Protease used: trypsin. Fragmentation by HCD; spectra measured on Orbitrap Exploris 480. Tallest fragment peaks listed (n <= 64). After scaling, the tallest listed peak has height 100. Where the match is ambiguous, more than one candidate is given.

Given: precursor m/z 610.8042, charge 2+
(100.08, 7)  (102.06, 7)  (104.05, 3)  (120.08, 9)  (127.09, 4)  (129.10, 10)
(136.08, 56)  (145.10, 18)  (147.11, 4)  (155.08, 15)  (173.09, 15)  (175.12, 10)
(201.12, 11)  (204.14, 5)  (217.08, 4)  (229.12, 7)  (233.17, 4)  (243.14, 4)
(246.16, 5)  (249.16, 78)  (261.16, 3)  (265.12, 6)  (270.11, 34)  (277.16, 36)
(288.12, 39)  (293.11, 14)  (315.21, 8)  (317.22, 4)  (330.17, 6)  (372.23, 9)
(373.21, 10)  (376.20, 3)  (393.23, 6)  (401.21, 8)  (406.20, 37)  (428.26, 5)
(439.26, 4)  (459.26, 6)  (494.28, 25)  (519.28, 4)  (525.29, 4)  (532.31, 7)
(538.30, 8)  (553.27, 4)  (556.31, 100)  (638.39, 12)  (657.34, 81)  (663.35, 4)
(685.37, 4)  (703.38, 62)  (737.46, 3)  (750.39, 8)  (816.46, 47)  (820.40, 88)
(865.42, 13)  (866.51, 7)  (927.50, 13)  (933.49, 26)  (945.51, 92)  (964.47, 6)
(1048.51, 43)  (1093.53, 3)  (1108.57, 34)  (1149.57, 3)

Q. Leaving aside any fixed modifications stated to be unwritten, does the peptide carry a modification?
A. Modifications to report: none.

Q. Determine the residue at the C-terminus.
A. Arginine [R].

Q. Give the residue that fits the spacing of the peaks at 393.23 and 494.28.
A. The residue mass of threonine (T) is 101.05, which matches the gap of 101.05.

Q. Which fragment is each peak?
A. 175.12 [y1] | 246.16 [y2] | 393.23 [y3] | 494.28 [y4] | 657.34 [y5] | 820.40 [y6] | 933.49 [y7] | 1048.51 [y8] | 1149.57 [y9] | 173.09 [b2] | 288.12 [b3] | 401.21 [b4] | 376.20 [y3-NH3] | 155.08 [b2-H2O] | 270.11 [b3-H2O] | 145.10 [a2] | 373.21 [a4] | 330.17 [TDL internal] | 120.08 [F immonium] | 136.08 [Y immonium]

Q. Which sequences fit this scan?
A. ATDLYYTFAR
Certainty: 99%
Further peaks fit a co-eluting peptide: IYELFPSGPAK (2+, m/z 611.33): 147.11 [y1] | 277.16 [b2] | 315.21 [y3] | 372.23 [y4] | 406.20 [b3] | 459.26 [y5] | 556.31 [y6] | 703.38 [y7] | 816.46 [y8] | 945.51 [y9] | 1108.57 [y10]